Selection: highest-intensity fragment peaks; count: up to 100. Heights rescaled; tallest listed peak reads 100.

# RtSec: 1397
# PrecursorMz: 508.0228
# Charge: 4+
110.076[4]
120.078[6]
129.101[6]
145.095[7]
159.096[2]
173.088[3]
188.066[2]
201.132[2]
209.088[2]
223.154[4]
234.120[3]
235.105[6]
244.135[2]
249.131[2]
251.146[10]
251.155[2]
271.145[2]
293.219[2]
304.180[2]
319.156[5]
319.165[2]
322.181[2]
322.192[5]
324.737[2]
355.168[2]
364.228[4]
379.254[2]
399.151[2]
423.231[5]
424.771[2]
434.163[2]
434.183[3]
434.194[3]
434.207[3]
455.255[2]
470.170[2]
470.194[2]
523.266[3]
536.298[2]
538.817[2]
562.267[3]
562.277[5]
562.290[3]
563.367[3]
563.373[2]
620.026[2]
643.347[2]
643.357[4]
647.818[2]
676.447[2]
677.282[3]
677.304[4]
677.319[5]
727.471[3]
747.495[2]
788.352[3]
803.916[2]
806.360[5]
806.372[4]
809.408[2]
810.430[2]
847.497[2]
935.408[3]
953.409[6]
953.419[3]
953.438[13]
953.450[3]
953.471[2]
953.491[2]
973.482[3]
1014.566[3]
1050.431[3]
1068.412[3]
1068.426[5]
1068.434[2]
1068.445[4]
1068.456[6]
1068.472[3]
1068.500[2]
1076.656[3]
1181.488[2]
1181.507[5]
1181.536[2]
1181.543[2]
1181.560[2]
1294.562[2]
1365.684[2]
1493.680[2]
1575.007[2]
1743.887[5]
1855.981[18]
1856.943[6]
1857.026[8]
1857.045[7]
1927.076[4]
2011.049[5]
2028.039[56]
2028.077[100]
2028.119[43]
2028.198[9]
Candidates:
- TALHLKALLDFEDKDGDK, probability 0.99
Elemental formula: C90H145N23O30
Share of listed intensity explained: 18%
Measured neutral mass: 2028.062 Da
Stretches of unproven order: G16-K18
Explained peaks: 319.165 y3, 434.183 y4, 562.277 y5, 677.304 y6, 806.360 y7, 953.419 y8, 1068.445 y9, 1181.536 y10, 647.818 y11 2+, 1365.684 y12, 803.916 y14 2+, 1743.887 y15, 1856.943 y16, 643.347 y17 3+, 173.088 b2, 423.231 b4, 536.298 b5, 424.771 b8 2+, 1076.656 b10, 538.817 b10 2+, 129.101 y1-H2O, 244.135 y2-H2O, 209.088 y4-NH3 2+, 788.352 y7-H2O, 935.408 y8-H2O, 1050.431 y9-H2O, 145.095 a2, 120.078 imm. F

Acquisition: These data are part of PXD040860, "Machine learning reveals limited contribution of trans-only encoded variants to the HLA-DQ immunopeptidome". Organism of origin: Homo sapiens. Experimental condition: run type: fraction series; strain: IHW09063; material: HLA-homozygous B lymphoblastoid cells; medium: RPMI with 15% fetal bovine serum and sodium pyruvate; extract: HLA-DQ-bound peptides (SPVL3 antibody affinity eluate); fraction: RP-HPLC fraction 23. Protease digestion: not performed. The mass spectrometer used for acquisition was TripleTOF 5600.